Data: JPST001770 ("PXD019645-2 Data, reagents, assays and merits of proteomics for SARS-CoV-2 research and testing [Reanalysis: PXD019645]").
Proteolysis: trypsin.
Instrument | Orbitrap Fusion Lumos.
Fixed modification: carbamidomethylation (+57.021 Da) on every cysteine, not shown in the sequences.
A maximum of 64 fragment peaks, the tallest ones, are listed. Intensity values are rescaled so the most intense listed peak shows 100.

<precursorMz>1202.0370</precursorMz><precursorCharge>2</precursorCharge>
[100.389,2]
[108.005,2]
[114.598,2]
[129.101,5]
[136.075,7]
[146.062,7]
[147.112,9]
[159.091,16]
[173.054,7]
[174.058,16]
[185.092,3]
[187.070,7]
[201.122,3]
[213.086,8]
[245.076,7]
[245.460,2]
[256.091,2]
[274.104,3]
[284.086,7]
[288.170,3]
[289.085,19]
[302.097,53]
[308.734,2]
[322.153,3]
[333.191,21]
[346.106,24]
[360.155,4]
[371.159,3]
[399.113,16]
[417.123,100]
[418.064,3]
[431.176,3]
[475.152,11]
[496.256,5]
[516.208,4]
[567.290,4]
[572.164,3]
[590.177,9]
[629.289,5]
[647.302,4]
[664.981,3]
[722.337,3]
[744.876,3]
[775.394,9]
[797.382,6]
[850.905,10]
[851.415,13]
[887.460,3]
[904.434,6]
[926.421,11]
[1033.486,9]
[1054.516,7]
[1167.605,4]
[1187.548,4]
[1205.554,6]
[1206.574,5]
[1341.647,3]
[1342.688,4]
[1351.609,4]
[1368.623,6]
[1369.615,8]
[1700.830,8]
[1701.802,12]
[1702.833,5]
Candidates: {"(ac)-MDGEDIPDFSSLKEETAYWK": "confident"}
Elemental formula: C107H155N23O38S; Backbone bonds with an ion: 16 of 19; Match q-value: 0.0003; Measured neutral mass: 2402.059 Da; Residues the ladder does not order: P7-D8, E15-T16
What each peak is:
mz,ion
129.101,y1-H2O
136.075,immonium Y
146.062,a1
147.112,y1
159.091,immonium W
174.058,b1
284.086,int. DGE-H2O
289.085,b2
302.097,int. DGE
333.191,y2
346.106,b3
360.155,int. PDF
417.123,int. DGED
431.176,int. EETA
475.152,b4
496.256,y3
567.290,y4
572.164,b5-H2O
590.177,b5
647.302,int. PDFSSL
744.876,y12^2
797.382,y6
850.905,y14^2
926.421,y7
1054.516,y8
1167.605,y9
1341.647,y11
1700.830,y14